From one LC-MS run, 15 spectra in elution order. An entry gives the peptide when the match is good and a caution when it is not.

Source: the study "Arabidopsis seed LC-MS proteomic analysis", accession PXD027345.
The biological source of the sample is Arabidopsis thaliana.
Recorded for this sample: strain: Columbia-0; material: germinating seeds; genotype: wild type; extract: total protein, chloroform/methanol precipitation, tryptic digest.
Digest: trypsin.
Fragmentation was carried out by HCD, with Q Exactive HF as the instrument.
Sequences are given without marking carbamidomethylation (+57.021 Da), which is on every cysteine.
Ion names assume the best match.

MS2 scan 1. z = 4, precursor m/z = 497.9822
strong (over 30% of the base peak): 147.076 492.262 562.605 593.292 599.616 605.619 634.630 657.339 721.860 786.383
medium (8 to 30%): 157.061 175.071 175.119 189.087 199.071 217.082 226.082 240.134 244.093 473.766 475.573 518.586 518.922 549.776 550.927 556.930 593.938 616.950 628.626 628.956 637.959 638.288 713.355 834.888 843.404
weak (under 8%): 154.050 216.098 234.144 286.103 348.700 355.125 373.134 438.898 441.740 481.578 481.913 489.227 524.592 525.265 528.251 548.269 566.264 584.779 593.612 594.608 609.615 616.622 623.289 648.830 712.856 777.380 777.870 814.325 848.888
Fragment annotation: {"y1 +R": 175.12, "y5++": 348.70, "y6++ +W": 441.74, "y7++ +T": 492.26, "y8++ +D": 549.78, "y9++ +S": 593.29, "y10++ +K": 657.34, "y11++ +E": 721.86, "y11+++": 481.58, "y12++ +E": 786.38, "y12+++": 524.59, "y13++ +N": 843.40, "y13+++": 562.61, "y14+++ +E": 605.62, "y15+++ +S": 634.63, "b2 +SS": 175.07, "y9-NH3++": 584.78, "y10-NH3++": 648.83, "y11-H2O++": 712.86, "y11-NH3++": 713.36, "y12-H2O++": 777.38, "y12-NH3++": 777.87, "y13-NH3++": 834.89, "b2-H2O": 157.06, "b3-H2O": 286.10, "a2": 147.08, "internal SE-CO": 189.09, "internal SE-H2O": 199.07, "internal EN-CO": 216.10, "internal SE": 217.08, "internal EN-H2O": 226.08, "internal EN": 244.09, "internal ENE-H2O": 355.13, "internal ENE": 373.13, "y11+++ M+1": 481.91}
Peptide call: SSENEEKSDTWHRVER 99%
PTMs: none
Error: +0.7 ppm

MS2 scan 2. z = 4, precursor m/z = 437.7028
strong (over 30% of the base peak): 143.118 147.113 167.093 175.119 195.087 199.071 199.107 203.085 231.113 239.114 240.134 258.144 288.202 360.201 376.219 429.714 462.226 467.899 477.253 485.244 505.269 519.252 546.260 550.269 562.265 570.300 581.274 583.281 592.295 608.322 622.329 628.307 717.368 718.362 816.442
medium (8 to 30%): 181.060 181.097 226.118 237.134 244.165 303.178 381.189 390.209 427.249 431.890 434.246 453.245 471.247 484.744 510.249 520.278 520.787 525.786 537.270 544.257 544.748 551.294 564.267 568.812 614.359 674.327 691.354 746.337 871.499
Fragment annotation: {"y1 +K": 147.11, "y3 +TQ": 376.22, "y5 +GH": 570.30, "y6 +F": 717.37, "y7 +V": 816.44, "y8++ +H": 477.25, "y10++ +ET": 592.30, "y2-NH3": 258.14}
Peptide call: M(ox)MQSAETHVFGHTQK 65% / MM(ox)QSAETHVFGHTQK 35%
Localization is not certain.

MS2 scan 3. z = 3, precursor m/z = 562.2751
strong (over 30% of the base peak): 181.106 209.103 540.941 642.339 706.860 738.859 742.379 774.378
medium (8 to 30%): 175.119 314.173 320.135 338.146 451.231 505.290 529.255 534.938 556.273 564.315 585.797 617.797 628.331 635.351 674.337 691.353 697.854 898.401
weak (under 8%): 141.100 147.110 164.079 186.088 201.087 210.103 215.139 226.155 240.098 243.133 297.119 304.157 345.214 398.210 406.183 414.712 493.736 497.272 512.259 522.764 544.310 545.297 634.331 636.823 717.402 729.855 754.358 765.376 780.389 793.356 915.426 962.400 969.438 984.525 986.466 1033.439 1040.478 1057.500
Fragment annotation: {"y1 +R": 175.12, "y11++": 617.80, "y12++ +L": 674.34, "y13++ +E": 738.86, "y14++ +A": 774.38, "b2 +HA": 209.10, "b3 +E": 338.15, "b4 +L": 451.23, "b5 +L": 564.32, "b6 +A": 635.35, "y8-CH4SO": 915.43, "y8-NH3": 962.40, "y9-CH4SO": 986.47, "y9-NH3": 1033.44, "y10-CH4SO": 1057.50, "y11-CH4SO++": 585.80, "y12-CH4SO++": 642.34, "y13-CH4SO++": 706.86, "y13-H2O++": 729.86, "y14-CH4SO++": 742.38, "y14-H2O++": 765.38, "b3-H2O": 320.14, "a2": 181.11, "precursor-CH4SO+++": 540.94, "precursor-H2O+++": 556.27, "internal AGG": 186.09, "internal AEL": 314.17}
Peptide call: HAELLAAGGEEM(ox)RER 99%
PTMs: oxidation on M12
Error: +2.1 ppm

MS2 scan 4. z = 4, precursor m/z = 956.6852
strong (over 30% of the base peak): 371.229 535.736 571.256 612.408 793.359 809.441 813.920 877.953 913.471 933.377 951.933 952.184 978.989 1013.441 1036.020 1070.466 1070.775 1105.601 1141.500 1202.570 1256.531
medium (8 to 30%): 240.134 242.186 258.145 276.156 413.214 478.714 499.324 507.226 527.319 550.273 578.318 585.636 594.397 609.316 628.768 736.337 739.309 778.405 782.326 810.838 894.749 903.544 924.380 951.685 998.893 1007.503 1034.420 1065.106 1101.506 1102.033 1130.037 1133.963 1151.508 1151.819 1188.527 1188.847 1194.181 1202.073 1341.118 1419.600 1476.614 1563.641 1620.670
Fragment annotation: {"y2 +EK": 276.16, "y3 +H": 413.21, "y4 +H": 550.27, "y6 +GE": 736.34, "y7 +G": 793.36, "y8++ +Y": 478.71, "y9 +G": 1013.44, "y9++": 507.23, "y10 +G": 1070.47, "y10++": 535.74, "y34+++": 1151.82, "b2 +IK": 242.19, "b3 +E": 371.23, "b4 +K": 499.32, "b5 +L": 612.41, "b8 +PGH": 903.54, "b10++ +HD": 578.32, "b14++": 778.41, "b15++ +A": 813.92, "b16++ +Q": 877.95, "b16+++": 585.64, "b17++ +A": 913.47, "b17+++": 609.32, "b18++ +M": 978.99, "b19++ +G": 1007.50, "b20++ +G": 1036.02, "y2-H2O": 258.15, "b5-H2O": 594.40, "precursor-H2O++++": 952.18}
Peptide call: IKEKLPGHHDQSGQAQAMGGM(ox)GSGYDGGGYGGEHHEK 95%
PTMs: oxidation on M21
Error: +6.6 ppm

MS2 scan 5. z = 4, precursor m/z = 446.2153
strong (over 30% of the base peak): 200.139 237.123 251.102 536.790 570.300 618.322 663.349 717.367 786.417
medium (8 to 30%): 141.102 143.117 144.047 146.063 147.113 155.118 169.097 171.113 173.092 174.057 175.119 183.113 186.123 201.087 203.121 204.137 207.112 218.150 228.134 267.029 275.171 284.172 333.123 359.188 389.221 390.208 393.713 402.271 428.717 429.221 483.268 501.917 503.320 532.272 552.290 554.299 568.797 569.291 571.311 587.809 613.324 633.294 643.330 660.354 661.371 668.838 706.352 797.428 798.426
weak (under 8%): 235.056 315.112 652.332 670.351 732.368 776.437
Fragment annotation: {"y1 +R": 175.12, "y4 +GAS": 390.21, "y6 +NE": 633.29, "y7 +V": 732.37, "y10++ +KDK": 552.29, "y11++ +A": 587.81, "y12++ +E": 652.33, "y14+++ +AE": 501.92, "y12-H2O++": 643.33, "a2": 251.10}
Peptide call: DYAEEAKDKVNEGASR 90%
PTMs: none
Error: +5.2 ppm

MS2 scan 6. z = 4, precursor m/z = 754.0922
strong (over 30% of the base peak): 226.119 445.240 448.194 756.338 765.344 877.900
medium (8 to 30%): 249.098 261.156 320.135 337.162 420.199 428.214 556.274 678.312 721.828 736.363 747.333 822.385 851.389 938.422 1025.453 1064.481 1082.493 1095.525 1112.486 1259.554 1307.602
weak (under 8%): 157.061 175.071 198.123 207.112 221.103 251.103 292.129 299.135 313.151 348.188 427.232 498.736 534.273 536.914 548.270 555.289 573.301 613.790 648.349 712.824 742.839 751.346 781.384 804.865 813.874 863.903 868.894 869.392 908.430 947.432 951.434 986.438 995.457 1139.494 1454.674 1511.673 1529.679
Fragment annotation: {"y2 +NK": 261.16, "y3 +S": 348.19, "y4 +P": 445.24, "y5 +Q": 573.30, "y6 +Y": 736.36, "y7 +D": 851.39, "y8 +S": 938.42, "y9 +S": 1025.45, "y10 +S": 1112.49, "y11 +F": 1259.55, "y13++ +PQ": 742.84, "b2 +(pyro)-QH": 249.10, "b3 +A": 320.14, "b4 +Q": 448.19, "b9++": 498.74, "b10 +V": 1095.53, "b10++": 548.27, "b11++ +M": 613.79, "b12++ +E": 678.31, "b13++ +S": 721.83, "b14 +S": 1529.68, "b14++": 765.34, "b15++ +P": 813.87, "b16++ +Q": 877.90, "b17++ +F": 951.43, "b21++": 1139.49, "y4-H2O": 427.23, "y4-NH3": 428.21, "y5-H2O": 555.29, "y5-NH3": 556.27, "b13-H2O++": 712.82, "b14-H2O": 1511.67, "b14-H2O++": 756.34, "b15-H2O++": 804.87, "b16-H2O++": 868.89, "b16-NH3++": 869.39, "b18-NH3++": 986.44, "a2": 221.10, "a4": 420.20, "internal SS-H2O": 157.06, "internal SS": 175.07, "internal QP-CO": 198.12, "internal QP": 226.12, "internal YQ": 292.13, "internal PSN": 299.14, "internal SPQ": 313.15, "internal HAQ": 337.16, "internal PGKEHV": 648.35}
Peptide call: (pyro)-QHAQPGKEHVMESSPQFSSSDYQPSNK 99%
PTMs: cyclisation to pyroglutamate on the N-terminus
Error: +2.9 ppm

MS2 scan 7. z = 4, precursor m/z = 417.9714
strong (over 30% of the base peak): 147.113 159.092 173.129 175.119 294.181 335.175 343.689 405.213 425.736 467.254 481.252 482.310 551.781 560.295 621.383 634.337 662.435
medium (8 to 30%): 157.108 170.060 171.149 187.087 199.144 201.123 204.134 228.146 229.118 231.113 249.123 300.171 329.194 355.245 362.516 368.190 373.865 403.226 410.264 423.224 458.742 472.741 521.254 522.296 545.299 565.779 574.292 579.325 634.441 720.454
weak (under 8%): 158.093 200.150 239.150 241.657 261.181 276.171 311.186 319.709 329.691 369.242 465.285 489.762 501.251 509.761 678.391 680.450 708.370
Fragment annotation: {"y1 +K": 147.11, "y2 +F": 294.18, "y3 +E": 423.22, "y4 +V": 522.30, "y5 +W": 708.37, "b2 +RA": 228.15, "b3 +T": 329.19, "b6++ +SNR": 343.69, "b8++ +FQ": 481.25, "b9++ +W": 574.29, "y2-H2O": 276.17, "y3-H2O": 405.21, "b3-H2O": 311.19, "b6-NH3++": 335.18, "b8-NH3++": 472.74, "b9-NH3++": 565.78, "a2": 200.15, "immonium W": 159.09}
Peptide call: RATSNRFQWVEFK 99%
PTMs: none
Error: +2.0 ppm

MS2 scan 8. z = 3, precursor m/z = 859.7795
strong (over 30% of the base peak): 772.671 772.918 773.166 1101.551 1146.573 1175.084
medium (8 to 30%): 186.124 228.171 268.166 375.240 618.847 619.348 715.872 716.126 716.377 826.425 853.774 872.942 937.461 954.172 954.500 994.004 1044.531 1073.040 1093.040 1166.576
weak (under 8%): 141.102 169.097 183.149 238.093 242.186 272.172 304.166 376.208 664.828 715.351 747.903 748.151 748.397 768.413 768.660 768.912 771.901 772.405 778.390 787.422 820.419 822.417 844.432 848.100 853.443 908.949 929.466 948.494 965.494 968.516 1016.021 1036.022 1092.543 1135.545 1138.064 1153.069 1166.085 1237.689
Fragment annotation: -
Peptide call: unknown

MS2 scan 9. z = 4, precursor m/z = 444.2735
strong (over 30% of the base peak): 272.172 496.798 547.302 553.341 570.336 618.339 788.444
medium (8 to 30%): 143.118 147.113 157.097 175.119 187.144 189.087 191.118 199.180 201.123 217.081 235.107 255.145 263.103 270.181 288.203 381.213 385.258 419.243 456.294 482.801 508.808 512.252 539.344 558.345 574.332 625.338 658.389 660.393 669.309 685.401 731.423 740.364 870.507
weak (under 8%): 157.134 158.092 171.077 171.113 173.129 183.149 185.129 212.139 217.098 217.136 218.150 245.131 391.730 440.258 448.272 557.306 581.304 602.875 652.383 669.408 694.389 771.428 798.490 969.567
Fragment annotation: {"y1 +R": 175.12, "y2 +P": 272.17, "y3 +L": 385.26, "y4 +A": 456.29, "y5 +N": 570.34, "y6 +V": 669.41, "b5": 557.31, "b6 +K": 685.40, "b7++ +P": 391.73, "b8++ +P": 440.26, "b9++ +L": 496.80, "b10++ +I": 553.34, "b11++ +V": 602.88, "y1-NH3": 158.09, "y2-NH3": 255.15, "y6-NH3": 652.38}
Peptide call: IRDATKPPLIVNALPR 99%
PTMs: none
Error: +1.4 ppm

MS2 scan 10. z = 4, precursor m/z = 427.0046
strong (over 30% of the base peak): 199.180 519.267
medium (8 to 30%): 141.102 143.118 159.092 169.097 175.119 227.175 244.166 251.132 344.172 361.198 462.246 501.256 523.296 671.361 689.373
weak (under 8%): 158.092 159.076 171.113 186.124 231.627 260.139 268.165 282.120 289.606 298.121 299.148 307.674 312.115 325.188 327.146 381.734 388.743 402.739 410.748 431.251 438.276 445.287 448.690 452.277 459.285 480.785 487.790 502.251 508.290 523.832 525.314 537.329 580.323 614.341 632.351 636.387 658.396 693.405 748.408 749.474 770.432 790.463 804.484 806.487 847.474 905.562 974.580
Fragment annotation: {"y1 +R": 175.12, "y2 +W": 361.20, "y3 +T": 462.25, "y3++": 231.63, "y4 +G": 519.27, "y4++": 260.14, "y5 +L": 632.35, "y6 +G": 689.37, "b2 +LL": 227.18, "b5 +SGH": 508.29, "b6 +K": 636.39, "b7 +I": 749.47, "b9++ +PA": 459.29, "b11++ +VG": 537.33, "y1-NH3": 158.09, "y2-NH3": 344.17, "y4-H2O": 501.26, "y4-H2O++": 251.13, "y5-H2O": 614.34, "y5-H2O++": 307.67, "y6-H2O": 671.36, "y7-H2O": 770.43, "a2": 199.18, "internal PA-CO": 141.10, "internal AV-CO": 143.12, "internal GT": 159.08, "internal PA": 169.10, "internal AV": 171.11, "internal PAV": 268.17, "internal SGH": 282.12, "internal PAVG": 325.19, "immonium W": 159.09}
Peptide call: LLSGHKIPAVGLGTWR 99%
PTMs: none
Error: +3.4 ppm

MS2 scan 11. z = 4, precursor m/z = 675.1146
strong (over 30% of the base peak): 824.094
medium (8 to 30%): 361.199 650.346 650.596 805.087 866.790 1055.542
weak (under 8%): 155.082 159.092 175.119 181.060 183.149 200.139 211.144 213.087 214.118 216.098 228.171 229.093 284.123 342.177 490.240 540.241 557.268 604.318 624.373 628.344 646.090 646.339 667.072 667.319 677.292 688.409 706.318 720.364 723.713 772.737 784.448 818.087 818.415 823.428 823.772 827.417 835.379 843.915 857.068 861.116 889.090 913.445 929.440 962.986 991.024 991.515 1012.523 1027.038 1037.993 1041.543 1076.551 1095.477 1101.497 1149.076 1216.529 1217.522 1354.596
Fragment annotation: {"y1 +R": 175.12, "y2 +W": 361.20, "y3 +E": 490.24, "y5 +SE": 706.32, "y8 +PYE": 1095.48, "y13++": 843.92, "y17+++": 723.71, "y18+++ +F": 772.74, "y19+++ +P": 805.09, "y20+++ +G": 824.09, "y21+++ +K": 866.79, "y21++++": 650.35, "b2 +VK": 228.17, "y15-NH3++": 962.99, "y16-NH3++": 1012.52, "y17-NH3++": 1076.55, "b2-NH3": 211.14, "internal GP": 155.08, "immonium W": 159.09, "y21++++ M+1": 650.60}
Peptide call: VKGPFQVVRPPLRQPYESEEWR 99%
PTMs: none
Error: +3.9 ppm

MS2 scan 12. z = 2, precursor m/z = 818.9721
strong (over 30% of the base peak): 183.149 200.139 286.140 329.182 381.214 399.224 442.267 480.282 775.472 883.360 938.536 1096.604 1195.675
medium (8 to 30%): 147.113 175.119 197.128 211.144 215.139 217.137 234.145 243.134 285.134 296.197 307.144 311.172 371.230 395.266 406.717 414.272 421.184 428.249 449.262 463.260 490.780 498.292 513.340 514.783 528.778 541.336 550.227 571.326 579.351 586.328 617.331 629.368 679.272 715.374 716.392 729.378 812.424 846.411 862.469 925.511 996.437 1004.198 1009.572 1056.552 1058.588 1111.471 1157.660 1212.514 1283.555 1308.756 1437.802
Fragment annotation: {"y1 +K": 147.11, "y2 +S": 234.15, "y3 +F": 381.21, "y4 +V": 480.28, "y5 +V": 579.35, "y7 +PV": 775.47, "y8 +Y": 938.54, "y9 +A": 1009.57, "y10 +S": 1096.60, "y11 +V": 1195.68, "y12 +I": 1308.76, "y13 +E": 1437.80, "b2 +AK": 200.14, "b3 +E": 329.18, "b4 +I": 442.27, "b5 +V": 541.34, "b8 +SAY": 862.47, "b10 +PV": 1058.59, "b11 +V": 1157.66, "y4-NH3": 463.26, "b3-H2O": 311.17, "a4": 414.27, "a5": 513.34, "internal PV": 197.13, "internal EI-CO": 215.14, "internal EI": 243.13, "internal PVV": 296.20, "internal KEI": 371.23, "internal PVVV": 395.27, "internal PVVVFS": 629.37}
Peptide call: AKEIVSAYPVVVFSK 99%
PTMs: none
Error: +3.7 ppm

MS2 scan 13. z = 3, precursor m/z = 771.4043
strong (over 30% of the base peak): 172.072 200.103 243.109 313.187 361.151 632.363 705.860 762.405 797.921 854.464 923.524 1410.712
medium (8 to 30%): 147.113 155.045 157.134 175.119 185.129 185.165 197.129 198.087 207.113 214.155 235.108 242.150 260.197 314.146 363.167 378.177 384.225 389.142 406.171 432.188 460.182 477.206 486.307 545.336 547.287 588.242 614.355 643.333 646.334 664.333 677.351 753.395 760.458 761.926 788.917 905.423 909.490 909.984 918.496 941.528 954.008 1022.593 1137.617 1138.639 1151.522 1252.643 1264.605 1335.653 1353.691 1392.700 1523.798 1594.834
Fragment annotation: {"y1 +K": 147.11, "y2 +I": 260.20, "y6": 632.36, "y7 +K": 760.46, "y8 +Y": 923.52, "y9 +V": 1022.59, "y10 +D": 1137.62, "y11 +D": 1252.64, "y12 +T": 1353.69, "y12++": 677.35, "y13 +G": 1410.71, "y13++": 705.86, "y14 +I": 1523.80, "y14++": 762.41, "y15 +A": 1594.83, "y15++": 797.92, "y16++ +I": 854.46, "y17++ +Q": 918.50, "y18++ +A": 954.01, "b2 +GN": 172.07, "b3 +A": 243.11, "b4 +Y": 406.17, "b5 +A": 477.21, "y6-H2O": 614.36, "y13-H2O": 1392.70, "y14-H2O++": 753.40, "y15-H2O++": 788.92, "y17-H2O++": 909.49, "y17-NH3++": 909.98, "b2-NH3": 155.05, "b4-NH3": 389.14, "b5-NH3": 460.18, "b6-NH3": 588.24, "a4": 378.18, "internal IA-CO": 157.13, "internal IA": 185.13, "internal AQ": 200.10, "internal AY-CO": 207.11, "internal QI-CO": 214.16, "internal AY": 235.11, "internal QI": 242.15, "internal AQI": 313.19, "internal YAQ": 363.17, "internal AQIA": 384.23}
Peptide call: GNAYAQIAIGTDDVYKSGEVIK 85%
PTMs: none
Error: +9.3 ppm

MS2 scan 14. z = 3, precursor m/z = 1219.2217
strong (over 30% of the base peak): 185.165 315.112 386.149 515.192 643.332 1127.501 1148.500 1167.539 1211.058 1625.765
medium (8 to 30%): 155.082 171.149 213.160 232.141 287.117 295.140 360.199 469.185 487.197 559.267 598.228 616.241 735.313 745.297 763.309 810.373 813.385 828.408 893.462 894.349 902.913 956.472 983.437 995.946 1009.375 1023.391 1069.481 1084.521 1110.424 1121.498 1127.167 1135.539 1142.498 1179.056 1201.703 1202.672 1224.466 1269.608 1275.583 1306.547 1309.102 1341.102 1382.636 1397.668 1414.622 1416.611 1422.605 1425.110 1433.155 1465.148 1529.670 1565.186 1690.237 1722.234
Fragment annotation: {"y4": 559.27, "y14++": 810.37, "y16++ +GQ": 902.91, "y18++ +GE": 995.95, "y19++ +F": 1069.48, "y21++ +PV": 1167.54, "y22++ +S": 1211.06, "y23++ +E": 1275.58, "y24++ +M": 1341.10, "y25++ +F": 1414.62, "y26++ +T": 1465.15, "y27++ +E": 1529.67, "y28++ +A": 1565.19, "y31++ +PGC": 1722.23, "y31+++": 1148.50, "b2 +VI": 213.16, "y21-CH4SO++": 1135.54, "y22-CH4SO++": 1179.06, "y24-CH4SO++": 1309.10, "y25-CH4SO++": 1382.64, "y26-CH4SO++": 1433.16, "a2": 185.17, "internal PGC": 315.11, "internal PGCA": 386.15, "internal PGCAE": 515.19, "internal PGCAET": 616.24}
Peptide call: VIPGCAETFMESPVFGEGQGQGQSQGFRDM(ox)HQK 90%
PTMs: oxidation on M30
Error: +3.9 ppm
From protein: 12S seed storage protein CRB (CRB, P15456)

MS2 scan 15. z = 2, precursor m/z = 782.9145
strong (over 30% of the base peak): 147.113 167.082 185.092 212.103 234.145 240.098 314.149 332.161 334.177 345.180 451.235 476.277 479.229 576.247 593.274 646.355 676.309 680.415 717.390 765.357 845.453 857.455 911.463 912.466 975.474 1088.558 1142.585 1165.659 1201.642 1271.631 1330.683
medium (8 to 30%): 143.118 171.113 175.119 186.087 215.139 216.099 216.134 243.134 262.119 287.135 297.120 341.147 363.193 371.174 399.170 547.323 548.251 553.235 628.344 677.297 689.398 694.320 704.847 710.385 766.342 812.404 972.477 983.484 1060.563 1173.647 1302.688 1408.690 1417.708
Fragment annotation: -
Peptide call: no reliable match